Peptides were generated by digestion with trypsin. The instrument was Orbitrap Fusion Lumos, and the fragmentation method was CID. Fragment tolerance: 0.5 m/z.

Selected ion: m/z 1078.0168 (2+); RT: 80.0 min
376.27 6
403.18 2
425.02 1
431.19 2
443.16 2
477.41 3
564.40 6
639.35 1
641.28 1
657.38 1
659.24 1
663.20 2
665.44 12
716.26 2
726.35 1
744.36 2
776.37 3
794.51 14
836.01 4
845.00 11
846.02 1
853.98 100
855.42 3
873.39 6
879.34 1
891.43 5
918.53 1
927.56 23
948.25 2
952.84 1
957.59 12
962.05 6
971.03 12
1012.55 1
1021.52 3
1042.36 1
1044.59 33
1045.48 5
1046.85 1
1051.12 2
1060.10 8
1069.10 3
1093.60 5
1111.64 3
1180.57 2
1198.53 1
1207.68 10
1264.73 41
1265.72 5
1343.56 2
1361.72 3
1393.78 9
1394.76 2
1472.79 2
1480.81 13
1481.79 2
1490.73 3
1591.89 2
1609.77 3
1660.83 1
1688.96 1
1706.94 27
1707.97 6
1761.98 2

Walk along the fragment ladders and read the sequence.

The precursor, m/z 1078.0168 with charge state 2+, has neutral mass 2154.019 Da.

y series, reading in from the C-terminus, initial value water plus a proton (19.018):
y1 376.27: +357.25 = K(+229.16)
y2 477.41: +101.14 = T
y3 564.40: +86.99 = S
y4 665.44: +101.04 = T
y5 794.51: +129.07 = E
y6 957.59: +163.08 = Y
y7 1044.59: +87.00 = S
y8 1207.68: +163.09 = Y
y9 1264.73: +57.05 = G
y10 1393.78: +129.05 = E
y11 1480.81: +87.03 = S
y12 1609.77: +128.96 = E
y13 1706.94: +97.17 = P
MH+ exceeds the last y ion by 448.09, corresponding to a gap of unknown composition

b ions, from the N-terminus, starting at a proton (1.007):
b 891.43: +890.42 = a gap of unknown composition
b 1111.64: +220.21 = a gap that fits G + Y (order open)
b 1361.72: +250.08 = a gap that fits H + L/I, or S + Y (order open)
b 1490.73: +129.01 = E

These steps get as far as [448.09]PESEGYSYETSTK[TMT6plex], leaving the gaps open.

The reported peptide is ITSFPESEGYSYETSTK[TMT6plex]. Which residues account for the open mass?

ITSF weighs 448.232, for the gap of 448.09.
Peptide mass: 2154.021 Da (calculated).

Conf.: firm
Peak assignments: 376.27 is y1 +K[TMT6plex] | 477.41 is y2 +T | 564.40 is y3 +S | 665.44 is y4 +T | 794.51 is y5 +E | 957.59 is y6 +Y | 1044.59 is y7 +S | 1207.68 is y8 +Y | 1264.73 is y9 +G | 1393.78 is y10 +E | 1480.81 is y11 +S | 1609.77 is y12 +E | 1706.94 is y13 +P | 853.98 is y13++ | 927.56 is y14++ +F | 971.03 is y15++ +S | 1021.52 is y16++ +T | 891.43 is b8 | 1111.64 is b10 +GY | 1361.72 is b12 +SY | 1490.73 is b13 +E | 845.00 is y13-H2O++ | 962.05 is y15-H2O++ | 431.19 is b4-H2O | 657.38 is b6-H2O | 744.36 is b7-H2O | 873.39 is b8-H2O | 1093.60 is b10-H2O | 1180.57 is b11-H2O | 1069.10 is precursor-H2O++ | 1045.48 is y7 iso1 | 1265.72 is y9 iso1 | 1394.76 is y10 iso1 | 1481.79 is y11 iso1 | 1707.97 is y13 iso1